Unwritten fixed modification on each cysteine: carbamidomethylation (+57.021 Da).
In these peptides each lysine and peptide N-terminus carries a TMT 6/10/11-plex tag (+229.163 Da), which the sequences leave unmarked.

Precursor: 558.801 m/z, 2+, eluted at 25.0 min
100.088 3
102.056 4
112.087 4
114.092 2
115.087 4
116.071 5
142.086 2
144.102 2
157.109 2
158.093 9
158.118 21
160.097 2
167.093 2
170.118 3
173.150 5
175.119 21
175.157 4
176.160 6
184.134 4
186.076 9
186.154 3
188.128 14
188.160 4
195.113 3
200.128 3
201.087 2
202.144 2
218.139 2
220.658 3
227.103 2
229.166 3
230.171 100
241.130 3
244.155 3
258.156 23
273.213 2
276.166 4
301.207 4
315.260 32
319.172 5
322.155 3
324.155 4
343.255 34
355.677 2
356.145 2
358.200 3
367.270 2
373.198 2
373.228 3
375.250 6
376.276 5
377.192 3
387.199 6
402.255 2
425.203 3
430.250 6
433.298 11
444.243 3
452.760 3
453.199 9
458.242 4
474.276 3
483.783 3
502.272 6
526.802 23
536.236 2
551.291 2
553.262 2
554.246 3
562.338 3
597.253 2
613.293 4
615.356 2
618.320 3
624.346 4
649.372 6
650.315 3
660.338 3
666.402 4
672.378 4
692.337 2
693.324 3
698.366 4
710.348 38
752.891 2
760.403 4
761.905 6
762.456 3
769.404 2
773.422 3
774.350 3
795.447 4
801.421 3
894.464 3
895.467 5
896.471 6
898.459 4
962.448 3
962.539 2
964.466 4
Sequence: IPPEEM(+15.99)R [80%] / LPPEEM(+15.99)R [10%]
Peak identities, assuming the first: imm(E) = 102.056; imm(R-NH3) = 112.087; y1-H2O = 157.109; y1-NH3 = 158.093; y1 = 175.119; tag ion = 230.171; y2-CH4SO = 258.156; a1 = 315.260; y2 = 322.155; b1 = 343.255; y3-CH4SO = 387.199; precursor-CH4SO²⁺ = 526.802; y5-CH4SO = 613.293; b4 = 666.402; y6-CH4SO = 710.348; y6 = 774.350; b5 = 795.447

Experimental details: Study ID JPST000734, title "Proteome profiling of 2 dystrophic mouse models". Taxon: Mus musculus. Experimental condition: strain: C57BL/6 background; material: tibialis anterior muscle; health: mixed: healthy and Duchenne muscular dystrophy models; time: 16 weeks of age; multiplexed genotypes: wild type, mdx, mdx52 (3 mice each); fraction: IEF fraction 46. The digesting enzyme was trypsin. Fragmentation was carried out by HCD, with Q Exactive as the instrument.